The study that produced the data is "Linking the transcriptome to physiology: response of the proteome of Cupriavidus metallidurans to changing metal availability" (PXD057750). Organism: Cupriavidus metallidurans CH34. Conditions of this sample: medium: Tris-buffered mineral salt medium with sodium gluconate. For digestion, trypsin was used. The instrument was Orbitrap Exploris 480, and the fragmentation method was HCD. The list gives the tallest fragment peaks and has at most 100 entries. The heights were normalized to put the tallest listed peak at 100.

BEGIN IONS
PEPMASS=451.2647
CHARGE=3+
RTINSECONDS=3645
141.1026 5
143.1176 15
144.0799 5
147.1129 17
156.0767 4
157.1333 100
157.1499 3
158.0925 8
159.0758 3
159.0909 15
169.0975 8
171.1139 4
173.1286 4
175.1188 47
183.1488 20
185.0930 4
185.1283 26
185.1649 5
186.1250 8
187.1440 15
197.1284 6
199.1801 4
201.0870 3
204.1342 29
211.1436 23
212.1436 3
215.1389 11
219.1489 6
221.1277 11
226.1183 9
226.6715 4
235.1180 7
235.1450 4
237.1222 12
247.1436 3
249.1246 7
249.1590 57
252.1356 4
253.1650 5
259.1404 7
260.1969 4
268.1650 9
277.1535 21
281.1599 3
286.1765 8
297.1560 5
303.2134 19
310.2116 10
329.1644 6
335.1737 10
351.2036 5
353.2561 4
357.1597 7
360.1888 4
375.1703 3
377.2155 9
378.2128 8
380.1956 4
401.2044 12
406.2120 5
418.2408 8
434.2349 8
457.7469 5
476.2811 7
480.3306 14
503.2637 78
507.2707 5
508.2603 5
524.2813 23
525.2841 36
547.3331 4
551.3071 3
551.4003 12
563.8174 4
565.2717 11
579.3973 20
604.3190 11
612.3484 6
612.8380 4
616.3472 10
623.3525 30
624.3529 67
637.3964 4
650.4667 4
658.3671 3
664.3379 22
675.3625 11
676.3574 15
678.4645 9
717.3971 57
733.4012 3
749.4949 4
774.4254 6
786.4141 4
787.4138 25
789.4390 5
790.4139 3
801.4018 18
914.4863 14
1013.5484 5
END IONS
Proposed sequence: KPLVLHVDFQR, fairly confident
PTMs: none
Formula: C63H102N18O15
Mass error: -3.6 ppm
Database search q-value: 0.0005
Protein match: Large ribosomal subunit protein bL25 (rplY, Q1LRQ2)
Precursor neutral mass: 1350.772 Da
Annotation:
  158.0925 y1-NH3
  175.1188 y1
  211.1436 b4-NH3^2
  401.2044 y6^2
  457.7469 y7^2
  507.2707 y8^2
  551.4003 b5
  563.8174 y9^2
  565.2717 y4
  612.3484 y10^2
  664.3379 y5
  801.4018 y6
  914.4863 y7
  1013.5484 y8